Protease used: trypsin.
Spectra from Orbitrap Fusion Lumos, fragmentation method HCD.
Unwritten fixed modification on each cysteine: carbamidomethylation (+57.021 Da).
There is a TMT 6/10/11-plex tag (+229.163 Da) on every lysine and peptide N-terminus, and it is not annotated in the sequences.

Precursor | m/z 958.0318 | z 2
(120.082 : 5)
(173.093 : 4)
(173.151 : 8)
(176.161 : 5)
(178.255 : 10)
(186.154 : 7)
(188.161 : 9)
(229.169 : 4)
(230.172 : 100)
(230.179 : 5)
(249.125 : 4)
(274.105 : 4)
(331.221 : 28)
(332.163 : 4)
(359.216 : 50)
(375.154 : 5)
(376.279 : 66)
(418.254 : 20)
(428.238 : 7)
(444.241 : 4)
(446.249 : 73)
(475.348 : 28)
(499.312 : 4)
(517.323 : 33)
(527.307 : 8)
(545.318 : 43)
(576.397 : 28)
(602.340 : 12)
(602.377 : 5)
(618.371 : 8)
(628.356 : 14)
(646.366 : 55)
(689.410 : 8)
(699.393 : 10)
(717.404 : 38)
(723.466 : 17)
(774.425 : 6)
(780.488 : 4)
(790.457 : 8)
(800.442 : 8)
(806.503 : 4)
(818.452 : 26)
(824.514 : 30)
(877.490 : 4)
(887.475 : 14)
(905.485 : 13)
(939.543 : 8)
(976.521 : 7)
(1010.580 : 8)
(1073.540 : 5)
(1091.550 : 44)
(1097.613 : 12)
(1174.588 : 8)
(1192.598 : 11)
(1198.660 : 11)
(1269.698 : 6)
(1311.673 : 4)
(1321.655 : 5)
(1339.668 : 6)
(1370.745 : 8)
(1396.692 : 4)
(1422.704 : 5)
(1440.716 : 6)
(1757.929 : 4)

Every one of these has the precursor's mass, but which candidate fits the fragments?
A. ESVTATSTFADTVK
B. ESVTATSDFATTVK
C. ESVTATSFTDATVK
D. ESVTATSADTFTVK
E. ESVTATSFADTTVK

ESVTATSADTFTVK, listed as D.

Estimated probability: 99%
Ion assignments: 376.279 -> y1 | 475.348 -> y2 | 576.397 -> y3 | 723.466 -> y4 | 824.514 -> y5 | 939.543 -> y6 | 1010.580 -> y7 | 1097.613 -> y8 | 1198.660 -> y9 | 1269.698 -> y10 | 1370.745 -> y11 | 359.216 -> b1 | 446.249 -> b2 | 545.318 -> b3 | 646.366 -> b4 | 717.404 -> b5 | 818.452 -> b6 | 905.485 -> b7 | 976.521 -> b8 | 1091.550 -> b9 | 1192.598 -> b10 | 1339.668 -> b11 | 1440.716 -> b12 | 806.503 -> y5-H2O | 428.238 -> b2-H2O | 527.307 -> b3-H2O | 628.356 -> b4-H2O | 699.393 -> b5-H2O | 800.442 -> b6-H2O | 887.475 -> b7-H2O | 1073.540 -> b9-H2O | 1174.588 -> b10-H2O | 1321.655 -> b11-H2O | 1422.704 -> b12-H2O | 331.221 -> a1 | 418.254 -> a2 | 517.323 -> a3 | 618.371 -> a4 | 689.410 -> a5 | 790.457 -> a6 | 877.490 -> a7 | 1311.673 -> a11 | 173.093 -> int. TA | 249.125 -> int. TF | 274.105 -> int. SAD | 375.154 -> int. TSAD | 120.082 -> Imm-F | 230.172 -> tag ion